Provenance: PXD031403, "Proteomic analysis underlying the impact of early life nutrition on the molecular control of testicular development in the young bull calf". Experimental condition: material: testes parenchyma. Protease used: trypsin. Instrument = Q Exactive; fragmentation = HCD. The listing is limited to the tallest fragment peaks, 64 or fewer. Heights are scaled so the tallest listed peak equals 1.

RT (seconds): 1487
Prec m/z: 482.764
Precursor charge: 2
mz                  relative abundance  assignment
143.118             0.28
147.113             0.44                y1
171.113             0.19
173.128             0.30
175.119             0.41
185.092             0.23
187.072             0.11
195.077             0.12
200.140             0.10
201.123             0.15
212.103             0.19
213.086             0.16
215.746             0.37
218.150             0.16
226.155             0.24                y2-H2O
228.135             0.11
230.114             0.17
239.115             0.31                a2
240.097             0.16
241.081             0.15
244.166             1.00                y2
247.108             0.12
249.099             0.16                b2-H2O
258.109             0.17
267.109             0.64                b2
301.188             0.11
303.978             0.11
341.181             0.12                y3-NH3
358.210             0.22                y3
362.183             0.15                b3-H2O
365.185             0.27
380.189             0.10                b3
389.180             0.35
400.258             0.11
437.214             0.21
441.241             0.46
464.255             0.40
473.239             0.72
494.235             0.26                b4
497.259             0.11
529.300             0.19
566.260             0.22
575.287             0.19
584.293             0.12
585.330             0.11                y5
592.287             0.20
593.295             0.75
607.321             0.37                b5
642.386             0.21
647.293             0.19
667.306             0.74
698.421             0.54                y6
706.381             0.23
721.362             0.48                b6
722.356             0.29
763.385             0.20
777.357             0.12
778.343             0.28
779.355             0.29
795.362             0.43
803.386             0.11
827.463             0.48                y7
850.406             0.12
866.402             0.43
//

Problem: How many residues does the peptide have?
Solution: 8 residues.

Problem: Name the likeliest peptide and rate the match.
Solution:
1. HELNINPK (confidence 0.99)
Likely also present: VAQTEFDR, 2+, precursor 483.24. Ions: 171.11 b2, 175.12 y1, 437.21 y3, 566.26 y4, 667.31 y5, 795.36 y6, 866.40 y7